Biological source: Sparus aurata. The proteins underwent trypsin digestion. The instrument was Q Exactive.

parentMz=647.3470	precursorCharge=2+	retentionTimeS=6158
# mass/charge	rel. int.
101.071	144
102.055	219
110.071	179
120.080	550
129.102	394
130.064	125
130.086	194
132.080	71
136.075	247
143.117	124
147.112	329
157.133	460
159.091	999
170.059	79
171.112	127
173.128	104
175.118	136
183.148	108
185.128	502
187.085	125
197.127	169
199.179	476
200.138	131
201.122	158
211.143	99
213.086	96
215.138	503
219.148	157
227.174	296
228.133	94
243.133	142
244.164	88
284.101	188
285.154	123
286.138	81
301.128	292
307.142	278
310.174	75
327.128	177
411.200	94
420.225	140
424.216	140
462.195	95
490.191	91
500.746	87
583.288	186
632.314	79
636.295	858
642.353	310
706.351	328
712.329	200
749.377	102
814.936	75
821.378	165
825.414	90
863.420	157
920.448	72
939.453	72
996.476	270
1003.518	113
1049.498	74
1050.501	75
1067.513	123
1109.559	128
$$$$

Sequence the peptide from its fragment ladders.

Since the precursor at m/z 647.3470 has charge 2+, its neutral mass is 1292.679 Da.

y series from the C-terminal end, starting value H2O + H+ (19.018):
y1 147.112: +128.094 = K
y2 307.142: +160.030 = C(+57.02)
y3 420.225: +113.083 = L/I
y4 583.288: +163.063 = Y
y5 712.329: +129.041 = E
y6 825.414: +113.085 = L/I
y7 939.453: +114.039 = N
y8 996.476: +57.023 = G
y9 1109.559: +113.083 = L/I
Remainder from the last y ion to MH+: 184.13 = tentatively A + L/I, order unknown

Result: (184.13 Da)LGNLEYLC[Carbamidomethyl]K, incomplete where a mass is shown. Any L could be I.

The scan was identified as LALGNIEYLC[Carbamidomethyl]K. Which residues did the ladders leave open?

- LA: calculated 184.121, observed 184.13
Its calculated mass is 1292.680 Da, and the precursor gives 1292.679.

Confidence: 0.99
Peak assignments:
m/z 102.055: imm E
m/z 129.102: y1-H2O
m/z 130.086: y1-NH3
m/z 136.075: imm Y
m/z 147.112: y1
m/z 157.133: a2
m/z 185.128: b2
m/z 285.154: internal-LGN
m/z 307.142: y2
m/z 420.225: y3
m/z 583.288: y4
m/z 712.329: y5
m/z 825.414: y6
m/z 939.453: y7
m/z 996.476: y8
m/z 1109.559: y9
Likely interfering peptide: ELWNIPDNYK, 2+, precursor 646.32. Ions: b2 243.133, y2 310.174, y3 424.216, y5 636.295, y6 749.377, y7 863.420, y8 1049.498